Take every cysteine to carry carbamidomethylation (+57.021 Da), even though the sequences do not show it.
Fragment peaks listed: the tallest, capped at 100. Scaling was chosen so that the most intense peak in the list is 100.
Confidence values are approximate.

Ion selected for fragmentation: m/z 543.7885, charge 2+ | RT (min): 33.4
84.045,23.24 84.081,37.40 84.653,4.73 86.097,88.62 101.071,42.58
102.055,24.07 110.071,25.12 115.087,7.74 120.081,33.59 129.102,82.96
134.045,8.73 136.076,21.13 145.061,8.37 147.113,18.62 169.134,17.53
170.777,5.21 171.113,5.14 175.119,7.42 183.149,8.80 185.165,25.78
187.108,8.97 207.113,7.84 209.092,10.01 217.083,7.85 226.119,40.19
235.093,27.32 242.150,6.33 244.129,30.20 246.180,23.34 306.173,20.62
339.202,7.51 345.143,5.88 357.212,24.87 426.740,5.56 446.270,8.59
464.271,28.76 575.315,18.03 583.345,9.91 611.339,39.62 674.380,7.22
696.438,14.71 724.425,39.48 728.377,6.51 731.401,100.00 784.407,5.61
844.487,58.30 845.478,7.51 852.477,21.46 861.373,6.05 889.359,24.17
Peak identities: [(84.045, "Imm-Q-NH3"), (86.097, "Imm-L/I"), (101.071, "Imm-Q"), (110.071, "Imm-H"), (120.081, "Imm-F"), (134.045, "y1"), (217.083, "y2-H2O"), (235.093, "y2"), (306.173, "b5++"), (345.143, "y3-H2O"), (426.740, "b7++"), (446.270, "b4-H2O"), (464.271, "b4"), (583.345, "a5"), (611.339, "b5"), (724.425, "b6"), (852.477, "b7")]
Likeliest peptide: RGHLFLQTD
Confidence in the match: secure, 98%
Alternatives: none close
Modifications: none | Formula: C48H75N15O14 | Calculated mass: 1085.5618 Da | Explained intensity: 39% | Backbone bonds with an ion: 5 of 8 | Neutral mass: 1085.562 Da | Cleavage: one end was not made by the enzyme

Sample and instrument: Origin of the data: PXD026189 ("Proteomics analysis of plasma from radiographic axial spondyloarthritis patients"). Source organism: Homo sapiens. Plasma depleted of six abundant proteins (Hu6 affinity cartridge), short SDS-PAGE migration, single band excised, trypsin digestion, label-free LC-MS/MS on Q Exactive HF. Sample details: material: depleted plasma; treatment: adalimumab; clinical group: axial spondyloarthritis, non-responder. The enzyme used for digestion was trypsin. The mass spectrometer used for acquisition was Q Exactive HF.